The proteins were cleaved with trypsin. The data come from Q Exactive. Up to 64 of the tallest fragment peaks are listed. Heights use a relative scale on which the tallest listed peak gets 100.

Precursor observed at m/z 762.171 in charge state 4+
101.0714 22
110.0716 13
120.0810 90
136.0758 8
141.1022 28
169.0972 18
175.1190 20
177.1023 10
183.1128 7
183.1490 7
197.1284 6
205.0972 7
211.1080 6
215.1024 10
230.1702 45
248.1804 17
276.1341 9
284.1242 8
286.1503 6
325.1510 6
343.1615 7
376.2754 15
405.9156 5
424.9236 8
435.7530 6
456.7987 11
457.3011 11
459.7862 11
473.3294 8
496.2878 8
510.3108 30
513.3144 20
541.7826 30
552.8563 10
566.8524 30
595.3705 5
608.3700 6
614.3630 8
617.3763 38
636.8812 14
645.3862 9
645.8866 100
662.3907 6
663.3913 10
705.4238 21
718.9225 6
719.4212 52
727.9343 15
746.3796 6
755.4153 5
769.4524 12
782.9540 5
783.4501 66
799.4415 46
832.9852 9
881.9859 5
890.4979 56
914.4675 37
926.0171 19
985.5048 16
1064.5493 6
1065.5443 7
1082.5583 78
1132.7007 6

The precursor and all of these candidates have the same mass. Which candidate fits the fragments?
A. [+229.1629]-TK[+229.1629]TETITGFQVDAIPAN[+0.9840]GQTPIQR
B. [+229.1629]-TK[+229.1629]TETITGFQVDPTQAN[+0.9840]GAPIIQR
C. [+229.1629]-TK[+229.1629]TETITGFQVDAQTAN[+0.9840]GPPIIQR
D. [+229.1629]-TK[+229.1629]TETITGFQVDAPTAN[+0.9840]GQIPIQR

The peptide is [+229.1629]-TK[+229.1629]TETITGFQVDAIPAN[+0.9840]GQTPIQR (A). Counting the matched b and y ions gives 20 for A, 12 for B, 13 for C and 14 for D.

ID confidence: very high
Labelled peaks: immonium Q 101.0714, immonium F 120.0810, int PA-CO 141.1022, int PA 169.0972, y1 175.1190, int GF-CO 177.1023, int GF 205.0972, int VD 215.1024, tag ion 230.1702, int FQ 276.1341, int PAN[+0.9840] 284.1242, y2-NH3 286.1503, int QVD 343.1615, b4 2+ 459.7862, y4-NH3 496.2878, b5 2+ 510.3108, y4 513.3144, y10 2+ 541.7826, b6 2+ 566.8524, b7-H2O 2+ 608.3700, y5 614.3630, b7 2+ 617.3763, b8-H2O 2+ 636.8812, b8 2+ 645.8866, b9 2+ 719.4212, b10 2+ 783.4501, y7 799.4415, b11 2+ 832.9852, b12-NH3 2+ 881.9859, b12 2+ 890.4979, y8 914.4675, b13 2+ 926.0171, y9 985.5048, y20 2+ 1064.5493, y10 1082.5583, b6 1132.7007